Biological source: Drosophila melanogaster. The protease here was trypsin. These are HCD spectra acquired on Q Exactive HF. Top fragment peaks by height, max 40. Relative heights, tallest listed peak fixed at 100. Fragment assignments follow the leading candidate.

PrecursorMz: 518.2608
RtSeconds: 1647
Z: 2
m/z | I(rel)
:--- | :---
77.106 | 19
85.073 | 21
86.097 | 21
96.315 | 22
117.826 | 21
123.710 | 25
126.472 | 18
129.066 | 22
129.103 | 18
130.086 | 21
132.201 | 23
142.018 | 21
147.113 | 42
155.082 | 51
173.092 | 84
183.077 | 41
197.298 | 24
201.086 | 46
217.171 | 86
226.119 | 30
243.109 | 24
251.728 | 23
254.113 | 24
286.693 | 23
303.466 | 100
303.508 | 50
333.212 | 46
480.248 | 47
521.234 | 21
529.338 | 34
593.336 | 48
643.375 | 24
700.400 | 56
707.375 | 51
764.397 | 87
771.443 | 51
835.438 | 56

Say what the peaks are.
y1+ +K	147.113
y3+ +SV	333.212
y4+ +M[+15.9949]	480.248
y5+ +L	593.336
y6+ +N	707.375
y7+ +G	764.397
y8+ +A	835.438
b2+ +EA	201.086
y1-H2O+	129.103
y1-NH3+	130.086
y5-CH4SO+	529.338
y6-CH4SO+	643.375
y7-CH4SO+	700.400
b2-H2O+	183.077
b3-H2O+	254.113
a2+	173.092
int AG	129.066
int AGN	243.109
imm. L/I	86.097

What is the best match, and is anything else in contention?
{"EAAGNLM[+15.9949]SVK": "99%"}

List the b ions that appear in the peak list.
b2.

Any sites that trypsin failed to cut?
No site was missed.